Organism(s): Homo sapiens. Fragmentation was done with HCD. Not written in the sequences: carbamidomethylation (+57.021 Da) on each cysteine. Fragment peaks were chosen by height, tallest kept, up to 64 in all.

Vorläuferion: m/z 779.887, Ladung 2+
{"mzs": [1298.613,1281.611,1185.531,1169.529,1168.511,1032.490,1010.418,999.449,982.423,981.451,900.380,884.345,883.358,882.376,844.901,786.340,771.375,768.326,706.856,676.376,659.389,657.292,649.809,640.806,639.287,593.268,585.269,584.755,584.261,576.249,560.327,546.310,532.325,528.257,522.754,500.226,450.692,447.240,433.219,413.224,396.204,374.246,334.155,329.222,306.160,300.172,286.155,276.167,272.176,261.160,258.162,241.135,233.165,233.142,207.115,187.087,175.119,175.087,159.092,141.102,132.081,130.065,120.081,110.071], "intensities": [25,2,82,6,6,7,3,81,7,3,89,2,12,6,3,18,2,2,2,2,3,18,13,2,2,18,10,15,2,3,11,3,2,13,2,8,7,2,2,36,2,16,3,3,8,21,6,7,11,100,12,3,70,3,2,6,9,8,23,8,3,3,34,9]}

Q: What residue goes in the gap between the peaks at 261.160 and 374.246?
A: The match is leucine or isoleucine (L/I): gap 113.086, residue mass 113.084.

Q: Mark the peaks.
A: 175.119 y1 +R | 276.167 y2 +T | 413.224 y3 +H | 528.257 y4 +D | 657.292 y5 +E | 786.340 y6 +E | 900.380 y7 +N | 450.692 y7 2+ | 999.449 y8 +V | 500.226 y8 2+ | 1185.531 y9 +W | 593.268 y9 2+ | 1298.613 y10 +I | 649.809 y10 2+ | 261.160 b2 +FL | 374.246 b3 +I | 560.327 b4 +W | 659.389 b5 +V | 396.204 y3-NH3 | 639.287 y5-H2O | 768.326 y6-H2O | 882.376 y7-H2O | 883.358 y7-NH3 | 981.451 y8-H2O | 982.423 y8-NH3 | 1168.511 y9-NH3 | 584.261 y9-H2O 2+ | 584.755 y9-NH3 2+ | 640.806 y10-H2O 2+ | 233.165 a2 | 532.325 a4 | 771.375 parent-NH3 2+ | 258.162 int(WV-CO) | 272.176 int(IW-CO) | 286.155 int(WV) | 300.172 int(IW) | 110.071 immonium H | 120.081 immonium F | 159.092 immonium W

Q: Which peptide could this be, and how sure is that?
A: FLIWVNEEDHTR
Chance of being right: 0.99

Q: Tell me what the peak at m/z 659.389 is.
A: Ion b5 is the peak at m/z 659.389: the first 5 residues (FLIWV), charge 1+.

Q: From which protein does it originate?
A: Creatine kinase U-type, mitochondrial (CKMT1A, P12532), residues 258 to 269.